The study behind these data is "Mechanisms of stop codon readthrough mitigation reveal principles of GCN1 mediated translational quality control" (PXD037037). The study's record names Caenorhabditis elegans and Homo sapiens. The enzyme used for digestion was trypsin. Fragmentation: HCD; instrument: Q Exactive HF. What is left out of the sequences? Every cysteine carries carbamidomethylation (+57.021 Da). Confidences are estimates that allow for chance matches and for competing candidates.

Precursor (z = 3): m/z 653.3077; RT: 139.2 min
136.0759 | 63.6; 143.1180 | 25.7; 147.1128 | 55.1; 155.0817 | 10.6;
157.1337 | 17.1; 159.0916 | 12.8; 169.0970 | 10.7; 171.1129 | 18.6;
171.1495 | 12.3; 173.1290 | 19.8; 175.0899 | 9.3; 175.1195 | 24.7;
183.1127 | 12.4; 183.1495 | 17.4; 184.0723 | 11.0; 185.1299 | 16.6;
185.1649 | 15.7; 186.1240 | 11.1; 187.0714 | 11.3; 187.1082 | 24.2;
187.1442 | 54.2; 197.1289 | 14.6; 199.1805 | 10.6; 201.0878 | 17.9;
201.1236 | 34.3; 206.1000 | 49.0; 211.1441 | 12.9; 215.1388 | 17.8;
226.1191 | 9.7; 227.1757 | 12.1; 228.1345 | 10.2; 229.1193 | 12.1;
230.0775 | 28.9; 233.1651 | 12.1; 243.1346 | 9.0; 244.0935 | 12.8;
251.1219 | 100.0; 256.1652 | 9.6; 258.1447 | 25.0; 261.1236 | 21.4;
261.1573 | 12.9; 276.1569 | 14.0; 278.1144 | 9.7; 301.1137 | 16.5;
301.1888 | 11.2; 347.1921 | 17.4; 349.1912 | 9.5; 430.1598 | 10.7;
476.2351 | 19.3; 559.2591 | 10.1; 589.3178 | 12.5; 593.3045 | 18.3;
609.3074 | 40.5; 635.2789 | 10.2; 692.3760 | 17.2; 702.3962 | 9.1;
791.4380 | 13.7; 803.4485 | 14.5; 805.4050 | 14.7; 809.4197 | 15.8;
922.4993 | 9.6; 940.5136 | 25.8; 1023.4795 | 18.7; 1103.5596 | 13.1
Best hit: MFNDAEFYHTLIEAEK
Confidence: 99%
Modifications: none; Calculated monoisotopic mass: 1956.8928 Da; Matched intensity: 33%; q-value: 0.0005; Source protein: Gamma-glutamyltranspeptidase 1 (CELE_Y7A9A.1, O18256); Residues: 341-356; Taxon: Caenorhabditis elegans; Observed mass: 1956.901 Da; Residues the ladder does not order: M1-F7
Peaks accounted for: 136.08 Imm-Y; 147.11 y1; 251.12 a2; 258.14 y2-H2O; 276.16 y2; 301.11 internal NDA; 347.19 y3; 430.16 internal NDAE; 476.24 y4; 589.32 y5; 702.40 y6; 803.45 y7; 922.50 y8-H2O; 940.51 y8; 1103.56 y9